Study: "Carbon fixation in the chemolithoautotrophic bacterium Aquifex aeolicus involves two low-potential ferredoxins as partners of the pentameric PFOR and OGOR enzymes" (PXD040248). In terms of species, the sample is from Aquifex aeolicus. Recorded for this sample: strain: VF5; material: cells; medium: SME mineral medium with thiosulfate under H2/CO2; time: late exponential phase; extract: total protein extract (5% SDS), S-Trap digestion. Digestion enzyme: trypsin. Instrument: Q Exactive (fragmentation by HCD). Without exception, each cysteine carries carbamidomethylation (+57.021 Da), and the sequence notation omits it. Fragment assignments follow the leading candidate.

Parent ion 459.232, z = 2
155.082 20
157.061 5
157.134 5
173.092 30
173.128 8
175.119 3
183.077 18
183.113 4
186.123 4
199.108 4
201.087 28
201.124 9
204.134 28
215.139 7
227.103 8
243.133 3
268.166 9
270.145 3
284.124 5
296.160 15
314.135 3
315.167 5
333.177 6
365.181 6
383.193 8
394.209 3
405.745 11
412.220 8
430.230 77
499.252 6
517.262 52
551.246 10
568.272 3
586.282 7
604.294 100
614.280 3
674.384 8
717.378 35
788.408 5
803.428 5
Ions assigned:
  204.134 y(2)
  333.177 y(3)
  430.230 y(4)
  517.262 y(5)
  604.294 y(6)
  717.378 y(7)
  788.408 y(8)
  201.087 b(2)
  186.123 y(2)-H2O
  315.167 y(3)-H2O
  412.220 y(4)-H2O
  499.252 y(5)-H2O
  586.282 y(6)-H2O
  183.077 b(2)-H2O
  296.160 b(3)-H2O
  383.193 b(4)-H2O
  173.092 a(2)
  173.128 LS-CO internal
  183.113 LS-H2O internal
  199.108 PE-CO internal
  201.124 LS internal
  227.103 PE internal
  284.124 PEG internal
  314.135 SPE internal
Likeliest peptide: EALSSPEGK - 0.99
PTMs: none; Theoretical neutral mass: 916.4502 Da; Bond coverage: 7 of 8; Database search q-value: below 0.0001; Measured neutral mass: 916.449 Da; Residues whose order the peaks leave open: G8-K9